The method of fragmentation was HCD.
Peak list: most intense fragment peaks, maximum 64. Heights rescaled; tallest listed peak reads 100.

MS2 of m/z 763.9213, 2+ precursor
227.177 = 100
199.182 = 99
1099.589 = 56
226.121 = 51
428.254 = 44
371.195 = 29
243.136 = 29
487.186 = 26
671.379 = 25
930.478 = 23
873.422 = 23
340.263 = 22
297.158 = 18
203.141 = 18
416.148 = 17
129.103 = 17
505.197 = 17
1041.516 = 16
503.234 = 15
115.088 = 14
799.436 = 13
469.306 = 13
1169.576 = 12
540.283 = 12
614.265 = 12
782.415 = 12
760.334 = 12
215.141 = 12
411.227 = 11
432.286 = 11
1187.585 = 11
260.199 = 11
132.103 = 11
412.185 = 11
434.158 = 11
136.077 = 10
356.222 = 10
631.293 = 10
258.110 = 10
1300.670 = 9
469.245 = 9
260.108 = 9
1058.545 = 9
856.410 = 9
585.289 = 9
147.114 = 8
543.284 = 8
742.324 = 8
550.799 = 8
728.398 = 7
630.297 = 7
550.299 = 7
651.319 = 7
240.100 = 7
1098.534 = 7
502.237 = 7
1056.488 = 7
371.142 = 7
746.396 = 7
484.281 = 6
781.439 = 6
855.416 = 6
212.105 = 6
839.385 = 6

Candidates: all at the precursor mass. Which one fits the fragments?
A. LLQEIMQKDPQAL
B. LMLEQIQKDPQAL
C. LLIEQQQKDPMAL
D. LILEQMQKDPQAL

Pick D, LILEQMQKDPQAL. b and y ions matched: 13 for A, 9 for B, 9 for C and 15 for D.

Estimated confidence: 99%
Assignments:
  132.10 y1+
  199.18 a2+
  203.14 y2+
  215.14 int LE-CO
  226.12 int PQ
  227.18 b2+
  240.10 int EQ-H2O
  243.14 int LE
  258.11 int EQ
  260.11 int QM
  297.16 int PQA
  340.26 b3+
  356.22 int ILE
  371.20 int LEQ
  411.23 y4-NH3+
  412.19 int DPQA
  428.25 y4+
  469.25 int QKDP
  469.31 b4+
  484.28 int ILEQ
  502.24 int LEQM
  503.23 int MQKD
  543.28 y5+
  550.30 b9++
  550.80 b9++ M+1
  585.29 y10-H2O++
  671.38 y6+
  782.42 y7-NH3+
  799.44 y7+
  930.48 y8+
  1041.52 y9-NH3+
  1058.55 y9+
  1099.59 b9+
  1169.58 y10-H2O+
  1187.59 y10+
  1300.67 y11+